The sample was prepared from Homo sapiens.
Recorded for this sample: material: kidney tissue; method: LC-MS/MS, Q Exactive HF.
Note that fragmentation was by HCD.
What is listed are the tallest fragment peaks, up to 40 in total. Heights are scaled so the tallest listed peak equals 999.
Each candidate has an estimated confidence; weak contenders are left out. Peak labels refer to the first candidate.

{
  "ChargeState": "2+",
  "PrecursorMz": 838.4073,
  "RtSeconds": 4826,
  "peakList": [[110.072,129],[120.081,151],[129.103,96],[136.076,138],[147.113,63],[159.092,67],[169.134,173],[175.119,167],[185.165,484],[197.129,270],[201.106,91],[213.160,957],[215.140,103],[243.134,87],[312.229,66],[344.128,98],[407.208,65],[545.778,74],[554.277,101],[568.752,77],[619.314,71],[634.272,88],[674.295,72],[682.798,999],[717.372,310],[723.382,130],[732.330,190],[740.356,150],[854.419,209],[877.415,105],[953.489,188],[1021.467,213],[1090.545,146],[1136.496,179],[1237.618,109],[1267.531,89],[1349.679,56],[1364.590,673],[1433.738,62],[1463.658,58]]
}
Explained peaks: 110.072 -> immonium H | 120.081 -> immonium F | 159.092 -> immonium W | 169.134 -> int. VP-28 | 175.119 -> y1 | 185.165 -> a2 | 197.129 -> int. VP | 213.160 -> b2 | 312.229 -> b3 | 344.128 -> int. PMD | 407.208 -> y3 | 554.277 -> y4 | 568.752 -> y9(2+) | 634.272 -> y10(2+) | 682.798 -> y11(2+) | 732.330 -> y12(2+) | 740.356 -> y5 | 877.415 -> y6 | 1021.467 -> y8 | 1136.496 -> y9 | 1267.531 -> y10 | 1364.590 -> y11 | 1463.658 -> y12
Sequences that fit:
1. LVVPMDGSHWFTMR, 0.99
PTMs: none
Theoretical neutral mass: 1674.8011 Da
Precursor mass error: -0.6 ppm
Explained intensity: 73%
Protein match: UDP-glucuronosyltransferase 1A9 (UGT1A9, O60656)
Protein's organism: Homo sapiens
Neutral mass: 1674.800 Da
Residues the ladder does not order: L1-V2, G7-S8, T12-M13
Likely co-fragmented peptide: IEPVFHVMGFSVTGR (2+, m/z 838.44): 243.134 -> b2 | 723.382 -> b6 | 854.419 -> y8 | 953.489 -> b8 | 1090.545 -> y10 | 1237.618 -> y11 | 1433.738 -> y13